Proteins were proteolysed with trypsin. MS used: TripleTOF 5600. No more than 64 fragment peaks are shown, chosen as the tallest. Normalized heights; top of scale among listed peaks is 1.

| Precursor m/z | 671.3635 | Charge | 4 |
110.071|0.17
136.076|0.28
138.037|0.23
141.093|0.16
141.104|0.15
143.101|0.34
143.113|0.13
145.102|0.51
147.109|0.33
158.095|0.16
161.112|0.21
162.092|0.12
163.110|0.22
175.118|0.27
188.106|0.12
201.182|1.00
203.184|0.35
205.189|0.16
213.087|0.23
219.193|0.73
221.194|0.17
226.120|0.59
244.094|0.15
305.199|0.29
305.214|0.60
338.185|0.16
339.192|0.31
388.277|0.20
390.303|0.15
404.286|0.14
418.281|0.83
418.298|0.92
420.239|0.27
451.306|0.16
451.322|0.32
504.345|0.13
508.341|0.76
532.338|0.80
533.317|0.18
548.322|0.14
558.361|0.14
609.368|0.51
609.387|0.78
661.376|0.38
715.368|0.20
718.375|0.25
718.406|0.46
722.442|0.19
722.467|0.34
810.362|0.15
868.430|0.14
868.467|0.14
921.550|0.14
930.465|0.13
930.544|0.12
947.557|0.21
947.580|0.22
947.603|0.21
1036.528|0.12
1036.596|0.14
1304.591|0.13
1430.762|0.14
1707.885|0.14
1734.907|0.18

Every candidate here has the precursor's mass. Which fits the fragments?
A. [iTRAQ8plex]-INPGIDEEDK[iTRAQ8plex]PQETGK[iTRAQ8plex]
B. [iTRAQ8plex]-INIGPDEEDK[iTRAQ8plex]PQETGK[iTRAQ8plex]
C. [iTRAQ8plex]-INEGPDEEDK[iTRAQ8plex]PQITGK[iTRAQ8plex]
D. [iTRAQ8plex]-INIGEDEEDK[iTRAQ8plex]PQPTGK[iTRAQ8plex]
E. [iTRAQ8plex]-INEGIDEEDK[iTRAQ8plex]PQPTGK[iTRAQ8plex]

Answer: C
b and y ions matched to peaks: 6 for A, 6 for B, 12 for C, 6 for D and 8 for E.

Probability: 0.99
Fragment matches:
mz,ion
305.199,y3^2+
305.214,tag ion
390.303,a1
418.298,b1
451.322,y1
504.345,a2
508.341,y2
532.338,b2
609.387,y3
661.376,b3
718.406,b4
722.467,y4
868.467,b10^2+
930.465,b6
930.544,y6-NH3
947.580,y6